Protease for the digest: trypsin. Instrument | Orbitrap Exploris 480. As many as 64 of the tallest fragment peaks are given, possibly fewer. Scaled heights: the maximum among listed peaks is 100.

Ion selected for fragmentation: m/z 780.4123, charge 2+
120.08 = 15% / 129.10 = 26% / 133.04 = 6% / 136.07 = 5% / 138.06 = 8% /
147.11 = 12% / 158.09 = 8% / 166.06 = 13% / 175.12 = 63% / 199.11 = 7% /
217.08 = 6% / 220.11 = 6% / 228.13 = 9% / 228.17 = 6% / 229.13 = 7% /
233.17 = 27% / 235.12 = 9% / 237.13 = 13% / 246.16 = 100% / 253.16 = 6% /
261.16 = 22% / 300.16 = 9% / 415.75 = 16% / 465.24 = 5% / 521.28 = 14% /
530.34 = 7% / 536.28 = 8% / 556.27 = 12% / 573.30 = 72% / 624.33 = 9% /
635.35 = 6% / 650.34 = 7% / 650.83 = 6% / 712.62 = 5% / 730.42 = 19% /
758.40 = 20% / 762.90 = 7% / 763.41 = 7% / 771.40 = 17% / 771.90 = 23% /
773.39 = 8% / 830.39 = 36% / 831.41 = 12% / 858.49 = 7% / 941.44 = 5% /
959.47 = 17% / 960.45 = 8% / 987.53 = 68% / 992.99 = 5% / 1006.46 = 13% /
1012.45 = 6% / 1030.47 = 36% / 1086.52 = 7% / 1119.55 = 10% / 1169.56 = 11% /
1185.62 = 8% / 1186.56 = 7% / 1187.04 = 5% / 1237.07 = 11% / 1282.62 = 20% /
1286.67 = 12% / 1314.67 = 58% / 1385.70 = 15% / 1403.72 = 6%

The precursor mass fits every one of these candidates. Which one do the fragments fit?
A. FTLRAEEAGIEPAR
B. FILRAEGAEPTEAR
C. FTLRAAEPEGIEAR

B (FILRAEGAEPTEAR). The counts of b and y ions that match are 4 for A, 16 for B and 6 for C.

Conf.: 99%
Fragment annotation: y_2 at 246.16, y_5 at 573.30, b_9 at 987.53, y_1 at 175.12, b_12 at 1314.67, y_10 at 1030.47, y_8 at 830.39, a_2 at 233.17, p-17(2+) at 771.90, b_2 at 261.16, y_12-17 at 1282.62, b_6 at 730.42, p-18(2+) at 771.40, imm. F at 120.08, b_13 at 1385.70, y_5-17 at 556.27, a_12 at 1286.67, y_11-17 at 1169.56, b_11 at 1185.62, y_7 at 773.39, y_1-17 at 158.09, y_11 at 1186.56, b_4 at 530.34, y_2-17 at 229.13, y_12(2+) at 650.34, b_8 at 858.49, internal PT at 199.11, y_10-18 at 1012.45, y_9-18 at 941.44